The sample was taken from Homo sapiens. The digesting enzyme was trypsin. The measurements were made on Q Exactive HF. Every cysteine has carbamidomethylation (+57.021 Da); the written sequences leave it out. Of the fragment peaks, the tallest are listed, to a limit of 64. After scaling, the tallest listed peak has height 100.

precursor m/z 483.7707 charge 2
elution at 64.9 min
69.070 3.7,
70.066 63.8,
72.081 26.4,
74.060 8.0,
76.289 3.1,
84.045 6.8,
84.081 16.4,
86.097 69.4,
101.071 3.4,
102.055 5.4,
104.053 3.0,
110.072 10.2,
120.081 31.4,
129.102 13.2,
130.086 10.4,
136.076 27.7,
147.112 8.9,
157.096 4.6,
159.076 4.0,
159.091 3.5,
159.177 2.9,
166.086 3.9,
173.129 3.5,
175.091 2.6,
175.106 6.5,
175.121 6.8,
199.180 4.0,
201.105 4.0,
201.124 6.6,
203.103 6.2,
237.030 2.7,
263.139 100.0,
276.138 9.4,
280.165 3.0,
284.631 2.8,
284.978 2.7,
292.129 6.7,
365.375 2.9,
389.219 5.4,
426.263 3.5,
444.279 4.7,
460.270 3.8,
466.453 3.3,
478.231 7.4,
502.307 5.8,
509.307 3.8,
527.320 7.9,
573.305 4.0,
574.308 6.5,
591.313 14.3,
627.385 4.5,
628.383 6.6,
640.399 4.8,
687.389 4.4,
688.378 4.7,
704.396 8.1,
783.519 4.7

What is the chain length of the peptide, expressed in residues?
Number of residues: 8.

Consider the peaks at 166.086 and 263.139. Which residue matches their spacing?
The residue mass of proline (P) is 97.053, which matches the gap of 97.053.

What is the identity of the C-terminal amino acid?
Phenylalanine (F)

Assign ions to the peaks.
y1 (166.086), y2 (263.139), b2 (203.103), b4 (478.231), b5 (591.313), b6 (704.396), b5-CH4SO (527.320), b5-H2O (573.305), b6-CH4SO (640.399), a1 (74.060), a2 (175.106), M(+15.99)K internal (276.138), M(+15.99)KI internal (389.219), M(+15.99)KII internal (502.307), Imm-P (70.066), Imm-K-NH3 (84.081), Imm-L/I (86.097), Imm-M (104.053), Imm-F (120.081)

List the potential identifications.
TTM(+15.99)KIIPF
Confidence in the match: 98%
Other possibilities: none found

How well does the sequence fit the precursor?
Calculated m/z 483.7701 implies an error of +1.3 ppm.

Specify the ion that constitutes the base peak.
You are looking at y2 at m/z 263.139, which corresponds to the last 2 residues (PF), charge 1+.